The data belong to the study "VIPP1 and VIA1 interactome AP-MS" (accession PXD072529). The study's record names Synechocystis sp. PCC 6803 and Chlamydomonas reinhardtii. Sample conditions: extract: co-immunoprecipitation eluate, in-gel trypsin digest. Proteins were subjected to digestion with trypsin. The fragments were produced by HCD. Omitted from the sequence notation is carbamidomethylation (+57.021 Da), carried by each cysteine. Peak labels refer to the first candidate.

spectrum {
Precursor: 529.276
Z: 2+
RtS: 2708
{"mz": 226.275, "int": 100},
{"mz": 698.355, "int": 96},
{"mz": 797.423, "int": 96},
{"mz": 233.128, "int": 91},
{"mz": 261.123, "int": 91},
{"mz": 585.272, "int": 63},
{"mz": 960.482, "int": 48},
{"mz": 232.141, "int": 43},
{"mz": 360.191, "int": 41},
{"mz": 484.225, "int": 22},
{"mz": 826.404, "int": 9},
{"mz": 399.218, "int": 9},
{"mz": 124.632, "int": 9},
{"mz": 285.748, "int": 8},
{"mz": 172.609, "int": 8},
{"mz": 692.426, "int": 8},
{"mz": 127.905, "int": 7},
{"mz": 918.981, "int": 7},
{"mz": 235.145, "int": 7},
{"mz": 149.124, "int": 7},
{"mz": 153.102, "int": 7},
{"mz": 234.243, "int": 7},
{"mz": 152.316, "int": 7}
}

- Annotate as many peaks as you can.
  232.141 y2, 484.225 y4, 585.272 y5, 698.355 y6, 797.423 y7, 399.218 y7++, 960.482 y8, 261.123 b2, 360.191 b3, 826.404 b7, 233.128 a2

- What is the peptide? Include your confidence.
  PYVITHDGR 99%

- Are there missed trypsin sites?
  No missed cleavages.

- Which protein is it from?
  40S ribosomal protein S4 (CHLRE_06g308250v5, A8IMP6, Chlamydomonas reinhardtii), residues 137 to 145.